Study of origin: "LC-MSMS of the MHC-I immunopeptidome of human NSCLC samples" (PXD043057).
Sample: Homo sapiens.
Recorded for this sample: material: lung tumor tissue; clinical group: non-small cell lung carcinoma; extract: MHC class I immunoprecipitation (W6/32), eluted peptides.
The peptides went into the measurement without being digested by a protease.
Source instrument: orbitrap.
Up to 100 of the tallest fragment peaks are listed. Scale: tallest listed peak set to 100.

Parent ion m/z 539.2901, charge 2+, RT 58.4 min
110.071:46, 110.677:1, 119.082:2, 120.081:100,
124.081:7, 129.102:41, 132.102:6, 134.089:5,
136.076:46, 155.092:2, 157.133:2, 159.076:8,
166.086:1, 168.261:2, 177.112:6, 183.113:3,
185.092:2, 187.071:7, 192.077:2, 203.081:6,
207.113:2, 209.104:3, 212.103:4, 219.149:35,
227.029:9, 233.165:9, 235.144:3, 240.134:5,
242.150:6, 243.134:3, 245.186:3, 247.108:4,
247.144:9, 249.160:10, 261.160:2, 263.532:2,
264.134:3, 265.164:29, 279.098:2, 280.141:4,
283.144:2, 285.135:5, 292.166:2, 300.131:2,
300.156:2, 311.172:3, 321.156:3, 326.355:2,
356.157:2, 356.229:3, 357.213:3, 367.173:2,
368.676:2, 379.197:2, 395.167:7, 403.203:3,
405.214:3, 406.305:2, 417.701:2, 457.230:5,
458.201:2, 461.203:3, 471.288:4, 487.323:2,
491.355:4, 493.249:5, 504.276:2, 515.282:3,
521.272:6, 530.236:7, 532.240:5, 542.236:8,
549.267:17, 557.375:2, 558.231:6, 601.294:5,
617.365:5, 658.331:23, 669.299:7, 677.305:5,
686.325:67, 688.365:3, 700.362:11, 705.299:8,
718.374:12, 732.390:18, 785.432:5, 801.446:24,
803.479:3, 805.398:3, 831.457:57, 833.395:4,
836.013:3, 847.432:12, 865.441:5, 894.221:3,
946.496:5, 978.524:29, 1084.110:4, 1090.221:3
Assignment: KYDAAHFLI
Confidence: very likely, 90%
Mods: none
Calculated mass: 1076.5655 Da
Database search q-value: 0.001
Protein: ORM1-like protein 2 (ORMDL2, Q53FV1)
Measured neutral mass: 1076.566 Da
Ions assigned: 110.071 (Imm-H), 120.081 (Imm-F), 132.102 (y1), 136.076 (Imm-Y), 245.186 (y2), 265.164 (y4++), 280.141 (AAH internal), 292.166 (b2), 379.197 (a3), 395.167 (DAAH internal), 461.203 (b4-NH3), 521.272 (a5), 532.240 (b5-NH3), 549.267 (b5), 658.331 (a6), 669.299 (b6-NH3), 686.325 (b6), 805.398 (a7), 833.395 (b7)